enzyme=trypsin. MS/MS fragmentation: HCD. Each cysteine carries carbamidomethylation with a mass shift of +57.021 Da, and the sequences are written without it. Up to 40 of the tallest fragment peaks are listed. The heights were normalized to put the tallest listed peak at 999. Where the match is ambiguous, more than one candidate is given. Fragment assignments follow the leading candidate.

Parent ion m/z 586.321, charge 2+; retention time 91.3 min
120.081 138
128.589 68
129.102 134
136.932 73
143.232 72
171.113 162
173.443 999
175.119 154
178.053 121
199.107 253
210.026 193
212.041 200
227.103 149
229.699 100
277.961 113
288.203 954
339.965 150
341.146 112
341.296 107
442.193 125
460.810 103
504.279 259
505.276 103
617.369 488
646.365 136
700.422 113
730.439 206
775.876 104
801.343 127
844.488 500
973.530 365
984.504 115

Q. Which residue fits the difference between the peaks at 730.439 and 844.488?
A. The spacing of 114.049 matches asparagine (N), whose residue mass is 114.043.

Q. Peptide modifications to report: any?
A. Nope.

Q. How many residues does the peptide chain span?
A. 10 residues.

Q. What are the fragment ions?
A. 175.12 -> y(1) +R; 288.20 -> y(2) +I; 504.28 -> y(4) +TD; 730.44 -> y(6) +LI; 844.49 -> y(7) +N; 973.53 -> y(8) +E; 199.11 -> b(2) +TP; 442.19 -> b(4) +EN; 171.11 -> a(2); 227.10 -> internal-PE; 341.15 -> internal-PEN

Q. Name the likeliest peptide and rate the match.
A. TPENLITDIR
Reliability: 99%

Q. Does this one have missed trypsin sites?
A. Missed sites: 0.

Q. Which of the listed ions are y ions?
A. y1, y2, y4, y6, y7 and y8.

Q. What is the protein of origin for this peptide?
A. HAUS augmin-like complex, subunit 6 (Haus6, Q6NV99), residues 582 to 591.

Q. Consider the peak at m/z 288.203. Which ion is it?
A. m/z 288.203 = y(2); the last 2 residues (IR), charge 1+.